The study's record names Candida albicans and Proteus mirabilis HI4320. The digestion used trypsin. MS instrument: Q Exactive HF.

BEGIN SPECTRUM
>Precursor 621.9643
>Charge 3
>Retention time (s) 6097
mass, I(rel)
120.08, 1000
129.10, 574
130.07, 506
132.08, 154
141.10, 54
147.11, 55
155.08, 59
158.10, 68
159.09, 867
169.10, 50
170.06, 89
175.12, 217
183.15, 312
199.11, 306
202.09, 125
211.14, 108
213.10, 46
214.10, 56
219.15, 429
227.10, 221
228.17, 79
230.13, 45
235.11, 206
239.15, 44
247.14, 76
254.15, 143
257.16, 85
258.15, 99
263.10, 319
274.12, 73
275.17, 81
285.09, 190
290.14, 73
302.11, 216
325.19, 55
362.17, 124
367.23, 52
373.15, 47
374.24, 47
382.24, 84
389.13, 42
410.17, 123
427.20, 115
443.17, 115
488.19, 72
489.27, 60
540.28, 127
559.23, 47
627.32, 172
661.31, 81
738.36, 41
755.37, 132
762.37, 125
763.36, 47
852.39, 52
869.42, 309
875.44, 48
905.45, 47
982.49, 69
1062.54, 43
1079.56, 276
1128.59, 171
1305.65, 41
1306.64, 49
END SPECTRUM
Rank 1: WDWAPEPINQSLHDR, 99%
Mods: none; Calculated monoisotopic mass: 1862.8700 Da; Error: +0.6 ppm; Share of listed intensity explained: 33%; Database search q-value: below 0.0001; Source protein: Polyribonucleotide nucleotidyltransferase (pnp, B4F2C3); Position in protein: 231-245; Neutral mass: 1862.871 Da; Residues the ladder does not order: W1-D2, P5-E6
Labelled peaks: 159.09 = immonium W, 869.42 = y7, 1079.56 = y9, 175.12 = y1, 302.11 = b2, 627.32 = y5, 755.37 = y6, 540.28 = y4, 410.17 = y3-NH3, 427.20 = y3, 274.12 = a2, 290.14 = y2, 488.19 = b3, 982.49 = y8, 158.10 = y1-NH3, 325.19 = int PIN, 852.39 = y7-NH3, 1306.64 = y11 M+1, 373.15 = int DWA, 559.23 = b4, 1062.54 = y9-NH3, 1305.65 = y11, 738.36 = y6-NH3
Apparently also in the isolation window: VFDFVKPGVITGDDVQK, charge 3, m/z 622.00; its peaks: 147.11 = y1, 247.14 = b2, 275.17 = y2, 362.17 = b3, 374.24 = y3, 489.27 = y4, 661.31 = y6, 875.44 = y8, 1128.59 = y11